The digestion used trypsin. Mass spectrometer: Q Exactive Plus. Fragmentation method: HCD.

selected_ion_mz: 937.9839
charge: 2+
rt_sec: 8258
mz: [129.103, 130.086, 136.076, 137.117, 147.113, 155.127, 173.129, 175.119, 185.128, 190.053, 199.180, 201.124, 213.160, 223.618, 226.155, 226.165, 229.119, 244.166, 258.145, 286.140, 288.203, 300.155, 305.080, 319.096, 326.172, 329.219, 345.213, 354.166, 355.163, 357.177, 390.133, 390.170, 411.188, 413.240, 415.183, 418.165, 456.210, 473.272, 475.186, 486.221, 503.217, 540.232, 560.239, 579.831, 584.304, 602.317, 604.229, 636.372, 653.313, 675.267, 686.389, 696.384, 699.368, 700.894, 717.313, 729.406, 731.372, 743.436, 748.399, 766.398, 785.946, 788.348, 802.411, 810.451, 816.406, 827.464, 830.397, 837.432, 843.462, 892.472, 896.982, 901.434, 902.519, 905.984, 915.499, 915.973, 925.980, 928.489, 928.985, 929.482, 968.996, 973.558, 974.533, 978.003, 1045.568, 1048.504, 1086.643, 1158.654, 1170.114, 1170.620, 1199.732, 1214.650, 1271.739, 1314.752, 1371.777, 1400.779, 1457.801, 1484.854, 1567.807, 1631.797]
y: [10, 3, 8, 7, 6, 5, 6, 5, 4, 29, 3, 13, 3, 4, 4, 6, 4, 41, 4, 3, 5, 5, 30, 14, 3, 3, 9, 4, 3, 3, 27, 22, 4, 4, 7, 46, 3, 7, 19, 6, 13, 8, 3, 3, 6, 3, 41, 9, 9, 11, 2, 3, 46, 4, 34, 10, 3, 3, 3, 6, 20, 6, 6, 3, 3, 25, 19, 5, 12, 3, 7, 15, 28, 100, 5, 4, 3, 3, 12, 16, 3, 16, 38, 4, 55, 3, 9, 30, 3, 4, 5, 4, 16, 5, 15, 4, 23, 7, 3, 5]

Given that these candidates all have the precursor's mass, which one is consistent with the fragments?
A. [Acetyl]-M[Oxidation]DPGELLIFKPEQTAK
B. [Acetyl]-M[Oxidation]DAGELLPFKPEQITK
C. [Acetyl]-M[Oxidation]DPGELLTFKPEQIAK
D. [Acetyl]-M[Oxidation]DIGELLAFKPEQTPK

[Acetyl]-M[Oxidation]DIGELLAFKPEQTPK, listed as D.

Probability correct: 99%
Explained peaks: 129.10 [y1-H2O]; 130.09 [y1-NH3]; 147.11 [y1]; 185.13 [internal LA]; 190.05 [b1]; 201.12 [internal DI-CO]; 226.16 [y2-H2O]; 229.12 [internal DI]; 244.17 [y2]; 286.14 [internal DIG]; 300.16 [internal IGE]; 305.08 [b2]; 345.21 [y3]; 354.17 [b3-CH4SO]; 355.16 [internal PEQ]; 390.17 [a3]; 411.19 [b4-CH4SO]; 413.24 [internal IGEL]; 415.18 [internal DIGE]; 418.17 [b3]; 456.21 [internal PEQT]; 473.27 [y4]; 475.19 [b4]; 540.23 [b5-CH4SO]; 579.83 [y10²⁺]; 584.30 [y5-H2O]; 602.32 [y5]; 604.23 [b5]; 636.37 [y11²⁺]; 653.31 [b6-CH4SO]; 699.37 [y6]; 700.89 [y12²⁺]; 717.31 [b6]; 729.41 [y13²⁺]; 766.40 [b7-CH4SO]; 785.95 [y14²⁺]; 816.41 [b14²⁺]; 827.46 [y7]; 830.40 [b7]; 837.43 [b8-CH4SO]; 843.46 [y15²⁺]; 901.43 [b8]; 905.98 [precursor-CH4SO²⁺]; 928.99 [precursor-H2O²⁺]; 929.48 [precursor-H2O²⁺ iso1]; 974.53 [y8]; 1045.57 [y9]; 1048.50 [b9]; 1158.65 [y10]; 1271.74 [y11]; 1400.78 [y12]; 1457.80 [y13]; 1567.81 [b14-CH4SO]; 1631.80 [b14]